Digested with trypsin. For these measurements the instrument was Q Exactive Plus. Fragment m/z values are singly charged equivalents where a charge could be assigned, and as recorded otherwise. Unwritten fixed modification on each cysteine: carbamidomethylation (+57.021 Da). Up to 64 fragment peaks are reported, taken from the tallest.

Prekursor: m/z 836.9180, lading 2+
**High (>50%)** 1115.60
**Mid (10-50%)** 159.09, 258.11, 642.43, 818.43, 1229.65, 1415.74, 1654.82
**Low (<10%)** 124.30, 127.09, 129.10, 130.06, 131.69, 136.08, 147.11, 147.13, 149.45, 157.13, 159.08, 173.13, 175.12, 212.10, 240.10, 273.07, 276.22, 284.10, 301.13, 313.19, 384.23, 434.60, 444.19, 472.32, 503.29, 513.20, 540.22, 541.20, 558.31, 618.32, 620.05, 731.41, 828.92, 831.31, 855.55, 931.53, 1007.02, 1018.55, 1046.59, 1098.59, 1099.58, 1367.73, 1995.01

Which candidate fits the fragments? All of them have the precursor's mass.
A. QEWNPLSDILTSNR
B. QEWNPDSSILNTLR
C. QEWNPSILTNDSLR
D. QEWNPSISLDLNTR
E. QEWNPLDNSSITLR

The answer is D, QEWNPSISLDLNTR. Looking at matched b and y ions, we get 9 for A, 9 for B, 10 for C, 13 for D and 8 for E.

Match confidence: high
Fragment matches: [(159.09, "immonium W"), (175.12, "y1"), (212.10, "int(NP)"), (240.10, "b2-H2O"), (258.11, "b2"), (301.13, "int(WN)"), (444.19, "b3"), (503.29, "y4"), (540.22, "b4-H2O"), (541.20, "b4-NH3"), (558.31, "y10 2+"), (618.32, "y5"), (731.41, "y6"), (818.43, "y7"), (931.53, "y8"), (1018.55, "y9"), (1098.59, "y10-NH3"), (1115.60, "y10"), (1229.65, "y11"), (1415.74, "y12")]